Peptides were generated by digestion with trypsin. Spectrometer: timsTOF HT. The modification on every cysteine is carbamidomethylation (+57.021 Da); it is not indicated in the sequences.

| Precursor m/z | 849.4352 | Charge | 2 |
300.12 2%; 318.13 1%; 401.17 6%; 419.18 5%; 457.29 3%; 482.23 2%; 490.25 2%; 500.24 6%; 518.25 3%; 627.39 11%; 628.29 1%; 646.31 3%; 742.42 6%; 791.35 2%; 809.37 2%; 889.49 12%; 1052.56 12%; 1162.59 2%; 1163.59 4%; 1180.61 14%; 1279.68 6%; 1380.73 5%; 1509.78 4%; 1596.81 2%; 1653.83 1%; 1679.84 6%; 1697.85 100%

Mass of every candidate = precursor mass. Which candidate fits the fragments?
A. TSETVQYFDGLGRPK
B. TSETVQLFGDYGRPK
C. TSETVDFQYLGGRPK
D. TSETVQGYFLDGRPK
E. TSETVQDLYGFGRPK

TSETVQYFDGLGRPK, listed as A. Tally of matched b and y ions: 15 for A, 11 for B, 10 for C, 11 for D and 11 for E.

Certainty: very strong
Assigned peaks: 1697.85 [precursor], 1180.61 [y10], 889.49 [y8], 1052.56 [y9], 627.39 [y6], 742.42 [y7], 401.17 [b4-H2O], 500.24 [b5-H2O], 1279.68 [y11], 1380.73 [y12], 419.18 [b4], 1509.78 [y13], 1163.59 [y10-NH3], 518.25 [b5], 457.29 [y4], 646.31 [b6], 1596.81 [y14], 809.37 [b7], 300.12 [b3-H2O], 490.25 [a5], 791.35 [b7-H2O], 628.29 [b6-H2O], 318.13 [b3]